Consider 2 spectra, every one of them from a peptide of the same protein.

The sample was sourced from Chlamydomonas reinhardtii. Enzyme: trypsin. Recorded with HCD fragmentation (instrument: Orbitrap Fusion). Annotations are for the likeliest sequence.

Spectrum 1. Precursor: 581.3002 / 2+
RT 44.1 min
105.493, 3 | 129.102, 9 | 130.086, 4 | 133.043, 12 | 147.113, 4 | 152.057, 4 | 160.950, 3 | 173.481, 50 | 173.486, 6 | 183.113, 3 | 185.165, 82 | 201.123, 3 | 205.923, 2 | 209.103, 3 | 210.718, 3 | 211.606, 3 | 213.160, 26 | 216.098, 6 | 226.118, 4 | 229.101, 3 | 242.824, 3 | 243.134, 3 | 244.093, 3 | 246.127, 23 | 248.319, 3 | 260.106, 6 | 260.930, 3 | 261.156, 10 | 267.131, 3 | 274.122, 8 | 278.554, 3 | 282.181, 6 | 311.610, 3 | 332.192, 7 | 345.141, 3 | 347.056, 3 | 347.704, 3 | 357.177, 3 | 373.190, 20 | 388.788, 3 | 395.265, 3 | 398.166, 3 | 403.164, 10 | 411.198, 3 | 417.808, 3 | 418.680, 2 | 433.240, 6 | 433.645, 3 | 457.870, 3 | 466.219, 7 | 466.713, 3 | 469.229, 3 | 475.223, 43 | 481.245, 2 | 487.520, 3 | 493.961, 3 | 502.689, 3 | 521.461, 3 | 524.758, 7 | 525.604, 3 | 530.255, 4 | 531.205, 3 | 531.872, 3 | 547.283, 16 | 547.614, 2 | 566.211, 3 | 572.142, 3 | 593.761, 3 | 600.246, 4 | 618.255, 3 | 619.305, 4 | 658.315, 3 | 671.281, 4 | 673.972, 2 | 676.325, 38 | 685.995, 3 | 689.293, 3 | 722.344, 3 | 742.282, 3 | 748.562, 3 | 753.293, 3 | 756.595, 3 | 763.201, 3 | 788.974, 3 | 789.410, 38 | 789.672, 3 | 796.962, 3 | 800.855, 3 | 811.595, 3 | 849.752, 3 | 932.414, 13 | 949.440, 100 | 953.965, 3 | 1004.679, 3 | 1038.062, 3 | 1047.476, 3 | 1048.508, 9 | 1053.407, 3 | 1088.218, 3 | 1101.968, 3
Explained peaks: 129.102 y1-H2O+; 130.086 y1-NH3+; 133.043 imm C(cam); 147.113 y1+; 185.165 a2+; 213.160 b2+; 216.098 int NT; 243.134 int LE; 244.093 int EN; 246.127 int C[Carbamidomethyl]L-CO; 260.106 int VC[Carbamidomethyl]; 261.156 y2+; 274.122 int C[Carbamidomethyl]L; 332.192 y3+; 345.141 int ENT; 357.177 int LEN; 373.190 b3+; 403.164 int C[Carbamidomethyl]LE; 433.240 y4+; 466.219 y8-H2O++; 466.713 y8-NH3++; 475.223 y8++; 524.758 y9++; 530.255 y5-NH3+; 547.283 y5+; 658.315 y6-H2O+; 676.325 y6+; 789.410 y7+; 932.414 y8-NH3+; 949.440 y8+; 1048.508 y9+
Putative peptide: LVC[Carbamidomethyl]LENTANK - 99%

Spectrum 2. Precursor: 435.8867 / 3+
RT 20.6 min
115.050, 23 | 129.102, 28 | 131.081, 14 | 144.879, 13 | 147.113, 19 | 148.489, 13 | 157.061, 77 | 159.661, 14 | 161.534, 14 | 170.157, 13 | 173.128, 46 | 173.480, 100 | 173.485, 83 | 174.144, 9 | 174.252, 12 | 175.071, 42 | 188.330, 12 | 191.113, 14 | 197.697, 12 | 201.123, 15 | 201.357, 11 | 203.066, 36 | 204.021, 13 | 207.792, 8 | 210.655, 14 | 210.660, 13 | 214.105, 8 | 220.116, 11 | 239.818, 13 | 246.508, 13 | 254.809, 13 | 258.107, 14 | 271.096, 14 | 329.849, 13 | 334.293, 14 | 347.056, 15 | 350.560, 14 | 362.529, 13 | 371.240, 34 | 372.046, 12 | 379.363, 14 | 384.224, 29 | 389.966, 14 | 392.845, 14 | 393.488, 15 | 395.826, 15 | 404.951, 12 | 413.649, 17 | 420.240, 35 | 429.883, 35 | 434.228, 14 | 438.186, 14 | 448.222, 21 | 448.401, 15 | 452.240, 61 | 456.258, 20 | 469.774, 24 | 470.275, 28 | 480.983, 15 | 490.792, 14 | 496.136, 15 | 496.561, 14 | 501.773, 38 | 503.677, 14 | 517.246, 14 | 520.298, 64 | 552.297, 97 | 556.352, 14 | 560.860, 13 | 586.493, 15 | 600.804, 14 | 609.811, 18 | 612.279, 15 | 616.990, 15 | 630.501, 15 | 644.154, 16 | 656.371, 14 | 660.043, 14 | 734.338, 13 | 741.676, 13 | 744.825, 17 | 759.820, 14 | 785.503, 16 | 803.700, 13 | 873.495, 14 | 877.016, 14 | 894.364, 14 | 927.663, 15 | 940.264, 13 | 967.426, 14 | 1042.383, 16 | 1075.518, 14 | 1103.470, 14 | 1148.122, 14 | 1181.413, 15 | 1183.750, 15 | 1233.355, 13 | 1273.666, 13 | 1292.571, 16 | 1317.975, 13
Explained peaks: 129.102 y1-H2O+; 147.113 y1+; 175.071 a2+; 203.066 b2+; 384.224 y4-CH4SO+; 420.240 y8-CH4SO++; 429.883 precursor-H2O+++; 448.222 y4+; 452.240 y8++; 469.774 y9-CH4SO++; 470.275 y9-CH4SO++ M+1; 501.773 y9++; 520.298 y10-CH4SO++; 552.297 y10++; 600.804 y11-H2O++; 609.811 y11++
Putative peptide: SDTVTRPTPGM[Oxidation]K - 99%

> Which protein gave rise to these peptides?
Aromatic amino acid beta-eliminating lyase/threonine aldolase domain-containing protein (CHLRE_10g423550v5, A8ICF1).

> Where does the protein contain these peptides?
SDTVTRPTPGMK (19-30), LVCLENTANK (144-153).

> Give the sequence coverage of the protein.
22 of 412 residues, which is 5%.